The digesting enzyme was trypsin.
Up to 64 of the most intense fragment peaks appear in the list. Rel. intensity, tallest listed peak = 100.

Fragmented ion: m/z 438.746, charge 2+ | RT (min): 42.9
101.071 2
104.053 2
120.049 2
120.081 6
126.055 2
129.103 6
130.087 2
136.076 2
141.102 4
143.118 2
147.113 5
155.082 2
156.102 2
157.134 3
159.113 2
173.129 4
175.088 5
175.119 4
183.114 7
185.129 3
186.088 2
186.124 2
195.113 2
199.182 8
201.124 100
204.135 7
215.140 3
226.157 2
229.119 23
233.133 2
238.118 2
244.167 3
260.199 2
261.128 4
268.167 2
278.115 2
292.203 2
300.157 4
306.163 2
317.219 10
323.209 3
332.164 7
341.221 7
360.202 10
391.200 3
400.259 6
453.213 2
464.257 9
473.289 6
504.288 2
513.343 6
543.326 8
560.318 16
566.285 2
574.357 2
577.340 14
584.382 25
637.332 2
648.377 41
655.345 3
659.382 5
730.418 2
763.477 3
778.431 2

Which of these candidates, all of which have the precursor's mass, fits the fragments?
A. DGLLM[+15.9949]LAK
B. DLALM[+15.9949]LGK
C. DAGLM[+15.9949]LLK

Choice B, DLALM[+15.9949]LGK.

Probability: 99%
Fragment ions:
immonium M: 104.053
y1-H2O: 129.103
y1-NH3: 130.087
y1: 147.113
int. LA-CO: 157.134
int. LA: 185.129
y2-H2O: 186.124
a2: 201.124
y2: 204.135
b2: 229.119
int. LM[+15.9949]-CO: 233.133
int. LM[+15.9949]: 261.128
b3: 300.157
y3: 317.219
int. ALM[+15.9949]: 332.164
y4-CH4SO: 400.259
y4: 464.257
y5-CH4SO: 513.343
y5-NH3: 560.318
y5: 577.340
y6-CH4SO: 584.382
y6: 648.377
b6-H2O: 655.345